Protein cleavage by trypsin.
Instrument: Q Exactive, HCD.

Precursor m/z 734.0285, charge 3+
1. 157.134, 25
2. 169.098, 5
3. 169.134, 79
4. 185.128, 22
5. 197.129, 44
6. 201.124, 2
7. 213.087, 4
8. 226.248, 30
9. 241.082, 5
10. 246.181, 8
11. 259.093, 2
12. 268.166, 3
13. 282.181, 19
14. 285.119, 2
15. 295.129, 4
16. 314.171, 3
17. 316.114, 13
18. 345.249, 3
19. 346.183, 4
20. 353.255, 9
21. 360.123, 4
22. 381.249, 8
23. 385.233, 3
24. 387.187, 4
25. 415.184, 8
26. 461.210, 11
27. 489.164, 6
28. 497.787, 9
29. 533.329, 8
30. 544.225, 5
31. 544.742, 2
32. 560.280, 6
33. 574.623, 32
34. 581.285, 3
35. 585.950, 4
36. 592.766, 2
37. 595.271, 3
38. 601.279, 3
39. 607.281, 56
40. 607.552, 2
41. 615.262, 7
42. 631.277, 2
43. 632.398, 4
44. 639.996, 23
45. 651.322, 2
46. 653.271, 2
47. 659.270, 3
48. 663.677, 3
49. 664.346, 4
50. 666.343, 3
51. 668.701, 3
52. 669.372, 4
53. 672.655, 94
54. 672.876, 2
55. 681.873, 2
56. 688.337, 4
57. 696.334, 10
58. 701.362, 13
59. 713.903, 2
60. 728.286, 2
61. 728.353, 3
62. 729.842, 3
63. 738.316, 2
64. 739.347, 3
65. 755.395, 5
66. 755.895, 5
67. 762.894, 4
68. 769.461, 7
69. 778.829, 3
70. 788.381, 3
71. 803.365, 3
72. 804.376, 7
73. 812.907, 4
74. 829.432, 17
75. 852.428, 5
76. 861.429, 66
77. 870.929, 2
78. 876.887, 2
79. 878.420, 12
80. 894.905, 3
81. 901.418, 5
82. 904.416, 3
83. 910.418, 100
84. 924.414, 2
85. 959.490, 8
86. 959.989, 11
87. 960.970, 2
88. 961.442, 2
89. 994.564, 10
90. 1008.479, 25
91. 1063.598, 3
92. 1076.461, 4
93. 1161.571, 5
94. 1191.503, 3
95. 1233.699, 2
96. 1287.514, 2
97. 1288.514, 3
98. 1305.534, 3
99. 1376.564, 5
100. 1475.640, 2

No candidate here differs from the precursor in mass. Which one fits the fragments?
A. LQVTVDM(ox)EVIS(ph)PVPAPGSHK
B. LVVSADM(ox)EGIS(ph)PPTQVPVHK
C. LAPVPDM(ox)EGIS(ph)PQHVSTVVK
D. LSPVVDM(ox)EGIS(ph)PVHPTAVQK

Candidate C. Matched b and y ions stand at 0 for A, 1 for B, 17 for C and 2 for D.

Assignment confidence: 99%
Marked peaks: 157.13 is a2 | 185.13 is b2 | 246.18 is y2 | 268.17 is int(APV) | 282.18 is b3 | 345.25 is y3 | 353.26 is a4 | 360.12 is int(PDM(ox)) | 381.25 is b4 | 385.23 is y7++ | 489.16 is int(PDM(ox)E) | 497.79 is y9++ | 533.33 is y5 | 581.29 is y10++ | 632.40 is y6 | 659.27 is int(PDM(ox)EGI) | 666.34 is y12++ | 672.66 is y18+++ | 681.87 is y13-H3PO4++ | 696.33 is y19+++ | 728.35 is precursor-NH3+++ | 755.40 is y14-H3PO4++ | 755.90 is y14-H3PO4++ M+1 | 769.46 is y7 | 804.38 is y14++ | 812.91 is y15-H3PO4++ | 861.43 is y16-H3PO4++ | 878.42 is y16-CH4SO++ | 901.42 is y16-H2O++ | 910.42 is y16++ | 959.49 is y18-H3PO4++ | 959.99 is y18-H3PO4++ M+1 | 994.56 is y9 | 1008.48 is y18++ | 1063.60 is y10-H3PO4 | 1161.57 is y10 | 1233.70 is y12-H3PO4